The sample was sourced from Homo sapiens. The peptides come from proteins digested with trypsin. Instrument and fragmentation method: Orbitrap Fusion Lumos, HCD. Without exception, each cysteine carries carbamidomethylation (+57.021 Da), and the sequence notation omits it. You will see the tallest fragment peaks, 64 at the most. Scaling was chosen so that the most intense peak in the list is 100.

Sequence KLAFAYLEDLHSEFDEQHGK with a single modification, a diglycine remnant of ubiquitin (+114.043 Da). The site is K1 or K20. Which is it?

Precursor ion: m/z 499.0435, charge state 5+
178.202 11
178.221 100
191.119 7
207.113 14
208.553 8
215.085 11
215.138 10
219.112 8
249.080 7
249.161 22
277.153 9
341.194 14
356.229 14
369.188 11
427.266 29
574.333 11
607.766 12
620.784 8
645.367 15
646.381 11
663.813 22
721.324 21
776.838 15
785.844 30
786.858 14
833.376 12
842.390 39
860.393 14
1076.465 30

Site = K1; peptide = K[GG]LAFAYLEDLHSEFDEQHGK. Evidence: y13++ at 785.844, y14++ at 842.390 and y9+ at 1076.465. Fits K1. Does not fit K20.

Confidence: 0.99
Annotated peaks: 191.119 int AF-CO, 219.112 int AF, 249.161 int YL-CO, 277.153 int YL, 341.194 y3+, 356.229 b2+, 427.266 b3+, 574.333 b4+, 645.367 b5+, 663.813 y11++, 721.324 y12++, 776.838 y13-H2O++, 785.844 y13++, 833.376 y14-H2O++, 842.390 y14++, 860.393 y7+, 1076.465 y9+